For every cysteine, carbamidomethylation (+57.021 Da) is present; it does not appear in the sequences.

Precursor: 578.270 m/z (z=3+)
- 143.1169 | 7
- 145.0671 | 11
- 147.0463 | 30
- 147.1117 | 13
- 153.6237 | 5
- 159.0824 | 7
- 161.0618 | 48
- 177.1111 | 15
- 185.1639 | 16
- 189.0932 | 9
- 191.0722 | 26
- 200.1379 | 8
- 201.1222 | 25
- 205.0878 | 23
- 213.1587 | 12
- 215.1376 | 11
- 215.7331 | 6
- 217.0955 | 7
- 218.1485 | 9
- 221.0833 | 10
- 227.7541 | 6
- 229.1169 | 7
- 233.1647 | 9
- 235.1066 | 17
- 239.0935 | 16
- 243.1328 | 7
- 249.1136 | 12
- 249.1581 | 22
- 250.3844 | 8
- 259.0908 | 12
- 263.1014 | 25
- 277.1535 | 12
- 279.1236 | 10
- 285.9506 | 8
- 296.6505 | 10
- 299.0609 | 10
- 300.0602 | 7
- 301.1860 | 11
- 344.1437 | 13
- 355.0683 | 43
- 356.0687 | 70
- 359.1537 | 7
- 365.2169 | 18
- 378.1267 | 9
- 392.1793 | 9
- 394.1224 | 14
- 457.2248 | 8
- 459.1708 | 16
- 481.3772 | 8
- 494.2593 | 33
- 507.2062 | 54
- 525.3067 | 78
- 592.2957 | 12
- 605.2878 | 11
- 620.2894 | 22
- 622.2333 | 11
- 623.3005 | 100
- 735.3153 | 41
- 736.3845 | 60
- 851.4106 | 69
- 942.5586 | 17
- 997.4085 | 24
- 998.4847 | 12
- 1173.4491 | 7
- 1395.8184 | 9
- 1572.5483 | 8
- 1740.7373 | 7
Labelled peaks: 623.3005 -> y5, 851.4106 -> y7, 736.3845 -> y6, 507.2062 -> b4, 735.3153 -> b6, 494.2593 -> y4, 201.1222 -> y2-NH3, 263.1014 -> internal DF, 997.4085 -> b8, 620.2894 -> b5, 249.1581 -> a2, 365.2169 -> y3, 235.1066 -> internal DF-CO, 459.1708 -> internal DDID, 394.1224 -> internal YDD, 147.1117 -> y1, 344.1437 -> internal DDI, 592.2957 -> a5, 259.0908 -> internal EE, 277.1535 -> b2, 998.4847 -> y8, 215.1376 -> internal IE-CO, 605.2878 -> y5-H2O, 392.1793 -> b3, 378.1267 -> internal DFD, 218.1485 -> y2, 200.1379 -> y2-H2O, 243.1328 -> internal IE, 229.1169 -> internal DI
Peptide: LYDDIDFDIEEFAK, 0.99
Formula: C80H113N15O28; Matched intensity: 53%; Cleavages seen: 12 of 13; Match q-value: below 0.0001; Species: Homo sapiens; Neutral mass: 1731.788 Da

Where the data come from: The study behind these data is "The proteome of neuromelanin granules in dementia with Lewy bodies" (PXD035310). Sample from Homo sapiens. Proteins were digested with trypsin. Instrument: Orbitrap Fusion Lumos; fragmentation: HCD.